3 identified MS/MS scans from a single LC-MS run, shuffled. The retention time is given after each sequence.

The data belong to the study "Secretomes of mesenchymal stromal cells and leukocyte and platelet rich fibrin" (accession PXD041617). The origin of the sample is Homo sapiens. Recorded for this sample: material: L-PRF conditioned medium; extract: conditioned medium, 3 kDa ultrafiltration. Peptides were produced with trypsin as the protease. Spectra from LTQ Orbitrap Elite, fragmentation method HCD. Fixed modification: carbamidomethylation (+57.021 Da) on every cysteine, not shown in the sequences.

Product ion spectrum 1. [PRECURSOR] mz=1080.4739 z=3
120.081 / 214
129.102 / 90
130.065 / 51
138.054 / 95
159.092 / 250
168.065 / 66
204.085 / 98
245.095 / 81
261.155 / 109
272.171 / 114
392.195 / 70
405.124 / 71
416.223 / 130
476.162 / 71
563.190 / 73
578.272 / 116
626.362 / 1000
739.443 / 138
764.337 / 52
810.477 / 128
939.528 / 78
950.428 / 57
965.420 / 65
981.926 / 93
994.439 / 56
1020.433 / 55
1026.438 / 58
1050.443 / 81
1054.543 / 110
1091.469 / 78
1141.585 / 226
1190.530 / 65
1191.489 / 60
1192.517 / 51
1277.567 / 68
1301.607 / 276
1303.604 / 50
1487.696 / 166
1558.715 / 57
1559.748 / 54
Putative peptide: GVSSCQQCLAVSPM(+15.99)CAWCSDEALPLGSPR 99%
Fragment matches: y2 at 272.171; y4 at 416.223; y6 at 626.362; y7 at 739.443; y8 at 810.477; y9 at 939.528; y10 at 1054.543; y11 at 1141.585; y12 at 1301.607; y13 at 1487.696; y14 at 1558.715; y17^2 at 981.926; b9 at 1020.433; b10 at 1091.469; b11 at 1190.530; b12 at 1277.567; a2 at 129.102; int. PM(+15.99) at 245.095; int. PM(+15.99)C at 405.124; int. PM(+15.99)CA at 476.162; imm W at 159.092
Elution time: 111.4 minutes

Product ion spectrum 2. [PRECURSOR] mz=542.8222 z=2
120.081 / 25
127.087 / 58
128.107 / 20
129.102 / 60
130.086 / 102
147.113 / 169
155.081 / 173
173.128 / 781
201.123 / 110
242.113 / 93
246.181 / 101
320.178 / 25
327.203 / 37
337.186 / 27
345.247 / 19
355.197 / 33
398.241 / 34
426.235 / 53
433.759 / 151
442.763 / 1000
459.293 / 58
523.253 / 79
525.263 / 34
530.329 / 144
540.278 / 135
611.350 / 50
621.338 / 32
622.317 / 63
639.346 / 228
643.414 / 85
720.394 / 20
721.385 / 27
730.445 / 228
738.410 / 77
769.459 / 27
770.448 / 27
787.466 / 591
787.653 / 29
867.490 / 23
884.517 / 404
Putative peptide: SLPGSLANVVK 99%
Fragment matches: y1 at 147.113; y2 at 246.181; y3 at 345.247; y4 at 459.293; y5 at 530.329; y6 at 643.414; y7 at 730.445; y8 at 787.466; y9 at 884.517; y9^2 at 442.763; b2 at 201.123; b4 at 355.197; y1-18 at 129.102; y1-17 at 130.086; y8-18 at 769.459; y9-17 at 867.490; y9-18^2 at 433.759; b4-18 at 337.186; a2 at 173.128; a4 at 327.203; int. PG-28 at 127.087; int. PG at 155.081; int. PGS at 242.113; int. LANV at 398.241; int. PGSLA at 426.235; int. PGSLAN at 540.278
Elution time: 67.8 minutes

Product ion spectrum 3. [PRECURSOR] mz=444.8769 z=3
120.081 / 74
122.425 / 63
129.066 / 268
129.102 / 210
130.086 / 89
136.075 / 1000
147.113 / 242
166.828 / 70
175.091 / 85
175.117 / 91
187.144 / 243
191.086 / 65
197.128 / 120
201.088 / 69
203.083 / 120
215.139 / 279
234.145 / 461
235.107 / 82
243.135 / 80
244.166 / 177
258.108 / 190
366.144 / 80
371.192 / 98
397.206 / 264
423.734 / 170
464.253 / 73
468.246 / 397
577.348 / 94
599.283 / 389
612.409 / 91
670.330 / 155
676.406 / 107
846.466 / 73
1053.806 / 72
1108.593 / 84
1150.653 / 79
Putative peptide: GAEIEYAMAYSK 99%
Fragment matches: y1 at 147.113; y2 at 234.145; y3 at 397.206; y4 at 468.246; y5 at 599.283; b2 at 129.066; b3 at 258.108; b4 at 371.192; y1-18 at 129.102; y1-17 at 130.086; int. AM-28 at 175.091; int. AE at 201.088; int. AM at 203.083; int. EI-28 at 215.139; int. YA at 235.107; int. EI at 243.135; imm Y at 136.075
Elution time: 62.6 minutes